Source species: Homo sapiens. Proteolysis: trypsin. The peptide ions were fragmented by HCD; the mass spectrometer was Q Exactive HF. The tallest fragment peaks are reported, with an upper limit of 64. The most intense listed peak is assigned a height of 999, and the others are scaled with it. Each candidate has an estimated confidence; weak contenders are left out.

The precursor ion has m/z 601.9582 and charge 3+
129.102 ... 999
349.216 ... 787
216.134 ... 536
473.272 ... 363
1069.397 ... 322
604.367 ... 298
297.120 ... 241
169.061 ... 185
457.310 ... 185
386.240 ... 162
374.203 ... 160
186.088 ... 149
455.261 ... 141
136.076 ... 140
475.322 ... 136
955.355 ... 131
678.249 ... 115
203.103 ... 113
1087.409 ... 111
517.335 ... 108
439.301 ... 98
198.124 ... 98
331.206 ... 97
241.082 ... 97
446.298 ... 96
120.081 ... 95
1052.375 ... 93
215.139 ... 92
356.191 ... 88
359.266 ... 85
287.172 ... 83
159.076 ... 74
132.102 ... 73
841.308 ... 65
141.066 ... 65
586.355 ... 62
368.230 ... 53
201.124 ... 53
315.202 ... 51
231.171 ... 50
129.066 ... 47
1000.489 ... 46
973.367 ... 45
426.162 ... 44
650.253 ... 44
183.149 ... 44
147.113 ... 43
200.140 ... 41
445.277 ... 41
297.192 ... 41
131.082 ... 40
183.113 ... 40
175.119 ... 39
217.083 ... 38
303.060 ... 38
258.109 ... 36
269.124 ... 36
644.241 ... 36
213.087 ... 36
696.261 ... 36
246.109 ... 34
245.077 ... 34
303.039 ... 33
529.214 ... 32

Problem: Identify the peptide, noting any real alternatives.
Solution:
1) EGQEDHYNNLSASKVL (prob. 99%)

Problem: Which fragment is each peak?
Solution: 473.272 -> y9++, 1069.397 -> b9-H2O, 604.367 -> y6, 297.120 -> b3-H2O, 169.061 -> b2-H2O, 386.240 -> internal ASKV, 374.203 -> internal SASK, 136.076 -> imm Y, 955.355 -> b8-H2O, 678.249 -> b6-H2O, 1087.409 -> b9, 517.335 -> y5, 446.298 -> y4, 215.139 -> y4-NH3++, 359.266 -> y3, 287.172 -> internal ASK, 159.076 -> a2, 132.102 -> y1, 841.308 -> b7-H2O, 586.355 -> y6-H2O, 315.202 -> internal SKV, 231.171 -> y2, 973.367 -> b8, 426.162 -> b4-H2O, 297.192 -> internal SKV-H2O, 696.261 -> b6, 246.109 -> internal SAS, 529.214 -> internal HYNN

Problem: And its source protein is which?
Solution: Keratin, type I cytoskeletal 19 (KRT19, P08727), residues 385 to 400.

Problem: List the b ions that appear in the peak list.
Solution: b6, b8 and b9.

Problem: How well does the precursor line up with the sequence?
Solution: The computed m/z is 601.9551; the error is therefore +5.1 ppm.